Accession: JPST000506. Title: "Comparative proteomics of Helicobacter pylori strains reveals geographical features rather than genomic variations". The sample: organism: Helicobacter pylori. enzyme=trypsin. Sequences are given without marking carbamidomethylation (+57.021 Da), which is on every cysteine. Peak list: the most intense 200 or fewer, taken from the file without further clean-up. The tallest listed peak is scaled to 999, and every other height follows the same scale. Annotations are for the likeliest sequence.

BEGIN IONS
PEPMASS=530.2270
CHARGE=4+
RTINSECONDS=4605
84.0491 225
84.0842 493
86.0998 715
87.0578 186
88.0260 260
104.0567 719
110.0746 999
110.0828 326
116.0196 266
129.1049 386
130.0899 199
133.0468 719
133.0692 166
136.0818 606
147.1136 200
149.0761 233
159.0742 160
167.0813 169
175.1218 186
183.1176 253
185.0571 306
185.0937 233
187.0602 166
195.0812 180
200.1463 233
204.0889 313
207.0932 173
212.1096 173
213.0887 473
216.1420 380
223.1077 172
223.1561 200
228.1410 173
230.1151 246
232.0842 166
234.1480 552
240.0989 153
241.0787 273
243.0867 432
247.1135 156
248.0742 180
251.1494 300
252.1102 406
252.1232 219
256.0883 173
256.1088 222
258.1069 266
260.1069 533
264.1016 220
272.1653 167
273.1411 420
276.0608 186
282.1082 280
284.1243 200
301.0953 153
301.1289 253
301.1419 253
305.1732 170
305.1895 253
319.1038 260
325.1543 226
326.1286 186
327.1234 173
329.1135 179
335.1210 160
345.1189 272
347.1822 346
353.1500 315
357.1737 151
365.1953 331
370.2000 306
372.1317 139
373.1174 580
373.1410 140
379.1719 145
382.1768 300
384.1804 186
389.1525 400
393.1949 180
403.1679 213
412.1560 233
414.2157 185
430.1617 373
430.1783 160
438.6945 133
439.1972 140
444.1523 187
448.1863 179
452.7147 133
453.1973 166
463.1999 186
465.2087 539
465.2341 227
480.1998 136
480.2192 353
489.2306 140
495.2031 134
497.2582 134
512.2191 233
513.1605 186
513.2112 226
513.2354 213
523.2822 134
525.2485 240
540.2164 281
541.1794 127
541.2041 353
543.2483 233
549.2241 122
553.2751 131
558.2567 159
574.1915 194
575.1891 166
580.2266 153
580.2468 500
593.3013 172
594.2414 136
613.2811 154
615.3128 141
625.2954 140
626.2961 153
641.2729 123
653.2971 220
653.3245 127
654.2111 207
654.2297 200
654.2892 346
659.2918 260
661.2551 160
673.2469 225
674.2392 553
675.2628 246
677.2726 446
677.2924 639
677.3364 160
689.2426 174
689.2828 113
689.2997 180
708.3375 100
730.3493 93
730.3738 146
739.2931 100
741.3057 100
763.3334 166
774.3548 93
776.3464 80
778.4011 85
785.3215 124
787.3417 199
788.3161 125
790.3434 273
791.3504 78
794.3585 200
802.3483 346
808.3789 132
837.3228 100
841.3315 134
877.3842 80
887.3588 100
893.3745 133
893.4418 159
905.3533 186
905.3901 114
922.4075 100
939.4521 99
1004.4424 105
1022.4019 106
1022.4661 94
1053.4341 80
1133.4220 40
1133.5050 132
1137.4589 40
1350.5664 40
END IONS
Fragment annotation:
110.0746: immonium H
677.2924: y6
234.1480: y2
465.2087: y4
260.1069: b2
580.2468: y5
389.1525: b3
802.3483: b6
282.1082: y5-NH3^2
659.2918: y6-H2O
147.1136: y1
448.1863: y4-NH3
785.3215: b6-NH3
689.2828: b5
837.3228: y7
922.4075: b7-NH3
Plausible peptides:
1. MQEYHIHNLDCPDCASK - good
Molecular formula: C87H132N26O30S3; Theoretical neutral mass: 2116.8765 Da; Precursor error: +1.1 ppm; Organism: Helicobacter pylori; Precursor neutral mass: 2116.879 Da